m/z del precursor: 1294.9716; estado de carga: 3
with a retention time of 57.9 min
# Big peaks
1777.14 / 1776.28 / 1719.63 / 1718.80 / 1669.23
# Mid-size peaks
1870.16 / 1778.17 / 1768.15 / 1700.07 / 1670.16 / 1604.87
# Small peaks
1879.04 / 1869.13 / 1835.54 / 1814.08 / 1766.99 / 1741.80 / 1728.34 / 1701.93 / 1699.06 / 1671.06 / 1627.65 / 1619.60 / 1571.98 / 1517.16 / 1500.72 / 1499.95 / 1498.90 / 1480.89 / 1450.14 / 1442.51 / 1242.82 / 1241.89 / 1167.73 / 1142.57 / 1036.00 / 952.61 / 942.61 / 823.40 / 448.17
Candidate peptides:
1. SQLMGIITRLQSLQETAEAANEPMQRYFEVN(deam)GEK [50%]
2. SQLMGIITRLQSLQETAEAANEPMQ(deam)RYFEVNGEK [10%]
Peaks accounted for (top candidate):
448.17,y4
823.40,y7
1142.57,y9
1498.90,y12
1741.80,y14
942.61,y16++
1442.51,y25++
1699.06,b15
1036.00,b19++
1669.23,b29++
1718.80,b30++
1776.28,b31++
1869.13,b33++
1480.89,y12-H2O
1766.99,b31-H2O++
1241.89,b23++ or b11
1499.95,y12 13C

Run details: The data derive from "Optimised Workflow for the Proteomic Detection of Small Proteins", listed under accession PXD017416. The sample was taken from Bacillus subtilis subsp. subtilis str. 168. Sample conditions: strain: 168 trp+; material: cells (intracellular proteins); extract: Lys-C digest; method: LTQ Orbitrap Elite, CID. Frag. method: CID. Fragment m/z values are accurate only to about 0.5.